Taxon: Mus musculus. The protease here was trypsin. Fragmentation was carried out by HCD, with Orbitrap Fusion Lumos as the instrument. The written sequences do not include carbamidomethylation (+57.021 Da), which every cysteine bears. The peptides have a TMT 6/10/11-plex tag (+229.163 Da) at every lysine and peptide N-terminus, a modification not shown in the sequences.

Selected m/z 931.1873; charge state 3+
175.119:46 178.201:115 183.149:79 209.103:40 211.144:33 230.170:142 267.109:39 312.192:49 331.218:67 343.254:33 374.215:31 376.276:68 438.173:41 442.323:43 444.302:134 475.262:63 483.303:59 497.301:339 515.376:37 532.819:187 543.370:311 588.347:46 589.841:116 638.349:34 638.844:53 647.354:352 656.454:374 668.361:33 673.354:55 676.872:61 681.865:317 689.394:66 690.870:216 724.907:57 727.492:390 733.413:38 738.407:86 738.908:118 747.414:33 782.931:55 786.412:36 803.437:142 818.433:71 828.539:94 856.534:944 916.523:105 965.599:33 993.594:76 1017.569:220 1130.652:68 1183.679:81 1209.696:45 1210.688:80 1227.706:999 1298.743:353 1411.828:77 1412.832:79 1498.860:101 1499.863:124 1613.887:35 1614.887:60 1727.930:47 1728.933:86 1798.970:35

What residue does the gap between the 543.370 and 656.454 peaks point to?
Gap: 113.084 | Match: leucine or isoleucine (L/I) | Residue mass: 113.084

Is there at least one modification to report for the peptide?
Modifications to report: none.

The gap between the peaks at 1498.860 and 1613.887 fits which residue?
A gap of 115.027 fits aspartate (D), residue mass 115.027.

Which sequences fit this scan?
TLVIAEHANDSLAPITLNTITAAGR (confidence 99%)

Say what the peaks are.
- 175.119: y1
- 183.149: internal PI-CO
- 209.103: internal HA
- 211.144: internal PI
- 230.170: intact tag
- 267.109: internal EH
- 312.192: internal PIT
- 331.218: b1
- 374.215: y4
- 438.173: internal HAND
- 444.302: b2
- 475.262: y5
- 497.301: b7²⁺
- 515.376: a3
- 532.819: b8²⁺
- 543.370: b3
- 588.347: y6
- 589.841: b9²⁺
- 638.349: b10-H2O²⁺
- 638.844: b10-NH3²⁺
- 647.354: b10²⁺
- 656.454: b4
- 681.865: b11-H2O²⁺
- 689.394: y7
- 690.870: b11²⁺
- 727.492: b5
- 738.407: b12-H2O²⁺
- 738.908: b12-H2O²⁺ isotope
- 747.414: b12²⁺
- 782.931: b13²⁺
- 786.412: y8-NH3
- 803.437: y8
- 828.539: a6
- 856.534: b6
- 916.523: y9
- 965.599: a7
- 993.594: b7
- 1017.569: y10
- 1130.652: y11
- 1210.688: y12-NH3
- 1227.706: y12
- 1298.743: y13
- 1411.828: y14
- 1412.832: y14 isotope
- 1498.860: y15
- 1499.863: y15 isotope
- 1613.887: y16
- 1614.887: y16 isotope
- 1727.930: y17
- 1728.933: y17 isotope
- 1798.970: y18

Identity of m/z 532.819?
The signal at m/z 532.819 corresponds to b8²⁺, namely the first 8 residues (TLVIAEHA), charge 2+.

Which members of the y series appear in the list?
y1, y4, y5, y6, y7, y8, y9, y10, y11, y12, y13, y14, y15, y16, y17 and y18.

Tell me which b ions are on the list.
b1, b2, b3, b4, b5, b6, b7, b8, b9, b10, b11, b12 and b13.

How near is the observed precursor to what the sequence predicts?
The theoretical value, m/z 931.1887, yields a relative error of -1.5 ppm.